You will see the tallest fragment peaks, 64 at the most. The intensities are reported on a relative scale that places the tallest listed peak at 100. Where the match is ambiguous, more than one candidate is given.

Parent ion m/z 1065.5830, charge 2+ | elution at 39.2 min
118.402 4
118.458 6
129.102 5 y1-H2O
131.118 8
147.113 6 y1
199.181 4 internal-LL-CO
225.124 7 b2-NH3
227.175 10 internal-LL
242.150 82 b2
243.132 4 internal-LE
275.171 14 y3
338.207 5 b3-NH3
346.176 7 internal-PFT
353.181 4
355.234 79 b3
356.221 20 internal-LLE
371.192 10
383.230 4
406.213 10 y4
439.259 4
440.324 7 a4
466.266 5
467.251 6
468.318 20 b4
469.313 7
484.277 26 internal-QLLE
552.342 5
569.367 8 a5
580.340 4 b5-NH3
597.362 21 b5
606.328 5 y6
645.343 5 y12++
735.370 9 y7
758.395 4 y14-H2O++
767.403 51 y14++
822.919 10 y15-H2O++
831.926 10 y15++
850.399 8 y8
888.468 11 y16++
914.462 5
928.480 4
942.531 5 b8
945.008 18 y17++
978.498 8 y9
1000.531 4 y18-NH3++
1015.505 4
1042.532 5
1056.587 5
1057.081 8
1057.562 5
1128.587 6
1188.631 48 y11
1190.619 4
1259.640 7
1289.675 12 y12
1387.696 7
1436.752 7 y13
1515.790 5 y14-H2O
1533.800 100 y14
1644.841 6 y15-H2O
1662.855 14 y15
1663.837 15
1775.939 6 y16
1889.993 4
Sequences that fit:
* LQLLEPFTPIKDESLMGAK [high, 99%]
Theoretical neutral mass: 2129.1442 Da
Precursor mass error: +3.4 ppm
Matched intensity: 83%
Backbone bonds with an ion: 14 of 18
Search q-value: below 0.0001
Organism: Cellulophaga lytica
Neutral mass: 2129.151 Da
Order not fixed by the main ion series: L1-Q2, P9-I10, S14-L15, G17-A18

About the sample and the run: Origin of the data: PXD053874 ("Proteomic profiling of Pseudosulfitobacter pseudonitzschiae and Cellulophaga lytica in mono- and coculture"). Organisms in this study: Cellulophaga lytica and Pseudosulfitobacter pseudonitzschiae. Conditions of this sample: material: cells from agar colonies; medium: RMAR agar (1.2% agar). The peptides result from digestion with trypsin. The fragmentation method was HCD, and the measurements were made on Orbitrap Exploris 480.